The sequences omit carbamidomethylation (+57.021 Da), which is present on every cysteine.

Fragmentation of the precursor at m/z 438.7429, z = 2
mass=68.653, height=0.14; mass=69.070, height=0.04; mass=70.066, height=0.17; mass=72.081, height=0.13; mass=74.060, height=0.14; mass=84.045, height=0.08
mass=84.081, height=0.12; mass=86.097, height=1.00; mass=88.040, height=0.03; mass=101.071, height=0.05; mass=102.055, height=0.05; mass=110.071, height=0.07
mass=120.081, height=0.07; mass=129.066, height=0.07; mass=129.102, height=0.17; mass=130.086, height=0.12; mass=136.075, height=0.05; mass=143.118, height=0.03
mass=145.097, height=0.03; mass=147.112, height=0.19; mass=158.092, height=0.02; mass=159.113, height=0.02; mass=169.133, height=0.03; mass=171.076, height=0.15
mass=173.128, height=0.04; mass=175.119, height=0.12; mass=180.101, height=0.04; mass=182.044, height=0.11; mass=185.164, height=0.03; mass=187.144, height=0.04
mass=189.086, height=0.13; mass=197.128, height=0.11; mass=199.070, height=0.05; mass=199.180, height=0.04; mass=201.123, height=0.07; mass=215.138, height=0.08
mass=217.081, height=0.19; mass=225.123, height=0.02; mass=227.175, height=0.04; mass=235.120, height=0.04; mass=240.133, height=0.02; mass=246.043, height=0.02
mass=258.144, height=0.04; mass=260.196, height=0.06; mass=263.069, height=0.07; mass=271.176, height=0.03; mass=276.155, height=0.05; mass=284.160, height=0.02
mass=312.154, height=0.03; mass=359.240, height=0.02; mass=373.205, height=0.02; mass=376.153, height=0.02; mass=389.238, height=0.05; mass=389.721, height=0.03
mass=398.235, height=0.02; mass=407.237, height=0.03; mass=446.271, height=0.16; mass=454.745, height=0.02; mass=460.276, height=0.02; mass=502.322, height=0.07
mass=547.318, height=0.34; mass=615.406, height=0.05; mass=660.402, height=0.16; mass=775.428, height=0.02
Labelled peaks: 175.119 (y1 +R); 359.240 (y3 +AL); 446.271 (y4 +S); 547.318 (y5 +T); 660.402 (y6 +I); 775.428 (y7 +D); 217.081 (b2 +TD); 158.092 (y1-NH3); 271.176 (y2-NH3); 199.070 (b2-H2O); 312.154 (b3-H2O); 74.060 (a1); 189.086 (a2); 187.144 (internal IT-CO); 197.128 (internal IT-H2O); 215.138 (internal IT); 373.205 (internal ITSA); 86.097 (L/I immonium); 88.040 (D immonium)
Best hit: TDITSALR (firm, 99%)
Modified residues: none
Calculated mass: 875.4712 Da
Share of listed intensity explained: 49%
Source protein: Neurofilament medium chain b (nefmb, B0S553)
Protein positions: 238-245
Observed mass: 875.471 Da
Order not shown by the fragments: A6-L7

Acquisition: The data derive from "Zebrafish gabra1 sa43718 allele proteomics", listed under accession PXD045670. The sample analysed here came from Danio rerio. Experimental condition: material: whole brain homogenate. Cleaved with trypsin. Data acquired on Q Exactive.